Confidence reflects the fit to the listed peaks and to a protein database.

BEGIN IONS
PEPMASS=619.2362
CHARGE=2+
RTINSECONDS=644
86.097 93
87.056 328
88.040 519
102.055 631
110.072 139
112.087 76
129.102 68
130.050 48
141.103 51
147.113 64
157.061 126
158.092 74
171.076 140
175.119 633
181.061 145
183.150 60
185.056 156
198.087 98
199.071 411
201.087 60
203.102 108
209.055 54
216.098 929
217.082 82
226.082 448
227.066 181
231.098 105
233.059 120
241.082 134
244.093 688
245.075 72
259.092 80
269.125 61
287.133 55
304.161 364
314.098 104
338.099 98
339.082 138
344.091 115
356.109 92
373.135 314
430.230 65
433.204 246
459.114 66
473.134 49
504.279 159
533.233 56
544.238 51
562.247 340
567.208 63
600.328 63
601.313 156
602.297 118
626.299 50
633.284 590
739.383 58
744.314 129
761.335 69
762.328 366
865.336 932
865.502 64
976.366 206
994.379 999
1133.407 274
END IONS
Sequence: NEECEAEEER
Certainty: 99%
Modifications: none
Molecular formula: C46H72N14O24S
Monoisotopic mass: 1236.4565 Da
Matched intensity: 69%
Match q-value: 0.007
Neutral mass: 1236.458 Da
Order taken from the database: N1-E2
Matched peaks: a1+ (87.056), imm. E (102.055), imm. R-NH3 (112.087), y1-NH3+ (158.092), y1+ (175.119), internal-EA (201.087), a2+ (216.098), b2-H2O+ (226.082), b2-NH3+ (227.066), internal-EE-CO (231.098), internal-EC (233.059), internal-EE-H2O (241.082), b2+ (244.093), internal-EE (259.092), y2-NH3+ (287.133), y2+ (304.161), b3-NH3+ (356.109), b3+ (373.135), y3+ (433.204), b4-NH3+ (459.114), y4-H2O+ (544.238), y4+ (562.247), y5+ (633.284), y6-H2O+ (744.314), y6+ (762.328), y7+ (865.336), y8-H2O+ (976.366), y8+ (994.379)

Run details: Protease: trypsin. Fragmentation | HCD.